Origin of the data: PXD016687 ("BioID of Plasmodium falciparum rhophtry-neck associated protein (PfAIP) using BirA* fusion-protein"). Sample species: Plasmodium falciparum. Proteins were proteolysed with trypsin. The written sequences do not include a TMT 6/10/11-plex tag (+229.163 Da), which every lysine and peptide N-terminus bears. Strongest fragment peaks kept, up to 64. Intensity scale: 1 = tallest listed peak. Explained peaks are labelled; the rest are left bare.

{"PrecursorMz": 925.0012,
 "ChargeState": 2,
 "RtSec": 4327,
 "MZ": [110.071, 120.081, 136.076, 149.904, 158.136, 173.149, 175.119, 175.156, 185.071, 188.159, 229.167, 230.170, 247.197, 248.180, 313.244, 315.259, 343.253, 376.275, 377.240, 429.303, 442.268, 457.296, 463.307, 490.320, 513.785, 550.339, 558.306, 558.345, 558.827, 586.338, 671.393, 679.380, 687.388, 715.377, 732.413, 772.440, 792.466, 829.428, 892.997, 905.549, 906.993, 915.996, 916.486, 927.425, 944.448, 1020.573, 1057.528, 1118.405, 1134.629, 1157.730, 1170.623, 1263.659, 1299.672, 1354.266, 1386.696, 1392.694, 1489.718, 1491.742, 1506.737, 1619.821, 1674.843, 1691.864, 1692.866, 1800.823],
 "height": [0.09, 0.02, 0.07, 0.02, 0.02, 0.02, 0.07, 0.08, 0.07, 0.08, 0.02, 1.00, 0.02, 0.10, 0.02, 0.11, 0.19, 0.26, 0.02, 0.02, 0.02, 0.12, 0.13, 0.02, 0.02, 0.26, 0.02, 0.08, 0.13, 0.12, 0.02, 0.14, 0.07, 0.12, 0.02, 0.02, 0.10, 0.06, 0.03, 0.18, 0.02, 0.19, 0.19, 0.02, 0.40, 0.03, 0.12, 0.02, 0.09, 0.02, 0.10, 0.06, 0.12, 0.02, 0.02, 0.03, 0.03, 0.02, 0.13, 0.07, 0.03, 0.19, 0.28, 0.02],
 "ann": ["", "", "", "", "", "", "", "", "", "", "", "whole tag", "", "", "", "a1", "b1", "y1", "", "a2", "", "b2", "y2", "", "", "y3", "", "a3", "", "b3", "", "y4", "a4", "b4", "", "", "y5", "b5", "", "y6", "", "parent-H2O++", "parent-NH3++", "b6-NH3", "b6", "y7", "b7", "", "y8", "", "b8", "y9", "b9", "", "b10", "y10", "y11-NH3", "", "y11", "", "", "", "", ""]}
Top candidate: LNEENDLLESSK
Match probability: 0.99
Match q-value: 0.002
Order not fixed by the main ion series: none